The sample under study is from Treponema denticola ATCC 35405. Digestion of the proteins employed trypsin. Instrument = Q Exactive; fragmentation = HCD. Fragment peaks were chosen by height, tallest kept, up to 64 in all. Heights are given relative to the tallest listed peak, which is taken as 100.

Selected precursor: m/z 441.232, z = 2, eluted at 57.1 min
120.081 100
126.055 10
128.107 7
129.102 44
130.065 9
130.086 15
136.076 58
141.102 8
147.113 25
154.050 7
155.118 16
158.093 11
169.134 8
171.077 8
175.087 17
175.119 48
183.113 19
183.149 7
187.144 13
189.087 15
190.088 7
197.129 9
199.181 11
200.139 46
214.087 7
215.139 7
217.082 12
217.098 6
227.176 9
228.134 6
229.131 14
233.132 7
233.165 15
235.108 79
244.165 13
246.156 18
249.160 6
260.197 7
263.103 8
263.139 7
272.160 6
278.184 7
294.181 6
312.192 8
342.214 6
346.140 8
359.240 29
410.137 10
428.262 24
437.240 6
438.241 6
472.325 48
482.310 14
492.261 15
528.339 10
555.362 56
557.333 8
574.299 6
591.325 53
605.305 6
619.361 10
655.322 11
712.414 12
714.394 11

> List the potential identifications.
* DFM(ox)IIAR | 99%

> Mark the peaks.
imm. F (120.08); y1-NH3 (158.09); y1 (175.12); y2-NH3 (229.13); a2 (235.11); y2 (246.16); b2 (263.10); y3-NH3 (342.21); b3-CH4SO (346.14); y3 (359.24); b3 (410.14); y4 (472.33); y5-CH4SO (555.36); y5 (619.36)

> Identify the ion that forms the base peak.
m/z 120.081 is imm. F: the immonium ion of phenylalanine.